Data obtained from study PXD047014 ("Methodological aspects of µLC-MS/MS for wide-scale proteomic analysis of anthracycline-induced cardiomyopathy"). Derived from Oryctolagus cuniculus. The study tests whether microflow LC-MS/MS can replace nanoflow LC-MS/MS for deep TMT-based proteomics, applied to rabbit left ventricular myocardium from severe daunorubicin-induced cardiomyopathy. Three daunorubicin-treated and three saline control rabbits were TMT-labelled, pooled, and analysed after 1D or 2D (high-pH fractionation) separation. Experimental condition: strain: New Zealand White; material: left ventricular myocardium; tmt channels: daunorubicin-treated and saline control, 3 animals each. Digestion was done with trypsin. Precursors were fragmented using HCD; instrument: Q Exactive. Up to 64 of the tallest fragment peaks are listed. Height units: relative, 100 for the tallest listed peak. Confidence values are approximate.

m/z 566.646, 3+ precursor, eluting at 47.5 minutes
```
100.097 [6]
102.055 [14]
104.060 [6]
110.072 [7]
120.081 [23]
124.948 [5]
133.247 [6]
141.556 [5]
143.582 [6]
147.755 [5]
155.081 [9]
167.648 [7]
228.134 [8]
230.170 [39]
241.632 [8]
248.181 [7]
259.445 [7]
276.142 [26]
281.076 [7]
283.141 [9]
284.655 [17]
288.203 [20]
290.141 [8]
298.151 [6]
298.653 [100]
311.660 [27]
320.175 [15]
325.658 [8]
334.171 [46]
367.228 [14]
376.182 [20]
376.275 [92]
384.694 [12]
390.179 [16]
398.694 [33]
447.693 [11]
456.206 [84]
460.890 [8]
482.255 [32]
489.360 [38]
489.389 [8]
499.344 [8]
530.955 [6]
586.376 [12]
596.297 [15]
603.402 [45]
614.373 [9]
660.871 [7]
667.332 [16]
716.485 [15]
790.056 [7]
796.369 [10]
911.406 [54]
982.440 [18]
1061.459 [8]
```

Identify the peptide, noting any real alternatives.
(tmt)-HDNAEDALNLK(tmt) [very strong, 99%]

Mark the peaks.
imm(E) 102.055; imm(H) 110.072; internal LN 228.134; cleaved tag 230.170; b2++ 241.632; b3-NH3++ 290.141; b3++ 298.653; b4-NH3++ 325.658; b4++ 334.171; b1 367.228; y1 376.275; b5-NH3++ 390.179; b5++ 398.694; b6-NH3++ 447.693; b6++ 456.206; b2 482.255; y2 489.360; y3-NH3 586.376; b3 596.297; y3 603.402; b4 667.332; y4 716.485; b6 911.406; b7 982.440

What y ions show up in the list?
y1, y2, y3 and y4.

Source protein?
Leucine-rich PPR motif-containing protein, mitochondrial (LRPPRC, G1T8M9), residues 788 to 798.